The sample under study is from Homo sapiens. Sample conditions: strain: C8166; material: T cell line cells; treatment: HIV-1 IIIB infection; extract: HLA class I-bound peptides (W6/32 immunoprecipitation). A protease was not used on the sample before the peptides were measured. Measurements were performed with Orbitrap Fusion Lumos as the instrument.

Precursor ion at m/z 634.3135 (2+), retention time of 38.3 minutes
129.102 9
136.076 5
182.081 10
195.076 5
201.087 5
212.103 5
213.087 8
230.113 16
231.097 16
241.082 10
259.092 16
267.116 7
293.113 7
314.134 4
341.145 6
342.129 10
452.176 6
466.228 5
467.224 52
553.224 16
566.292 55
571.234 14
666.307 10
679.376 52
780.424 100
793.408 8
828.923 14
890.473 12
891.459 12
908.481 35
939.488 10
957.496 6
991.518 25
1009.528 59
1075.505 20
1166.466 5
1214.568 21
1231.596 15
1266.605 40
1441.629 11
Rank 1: EETQTLVREY
Match probability: 99%
Modified residues: none | Intensity explained: 71% | Bonds covered: 8 of 9 | Protein: Elongation factor 1-gamma (EEF1G, P26641) | Position in protein: 407-416 | Order taken from the database: none
Annotated peaks: imm(Y) = 136.076, y1 = 182.081, internal TQ-H2O = 212.103, internal TQ = 230.113, a2 = 231.097, b2-H2O = 241.082, b2 = 259.092, y2-H2O = 293.113, b3-H2O = 342.129, y3 = 467.224, y4 = 566.292, b5-H2O = 571.234, y5 = 679.376, y6 = 780.424, y7-H2O = 890.473, y7-NH3 = 891.459, y7 = 908.481, b8-H2O = 939.488, b8 = 957.496, y8-H2O = 991.518, y8 = 1009.528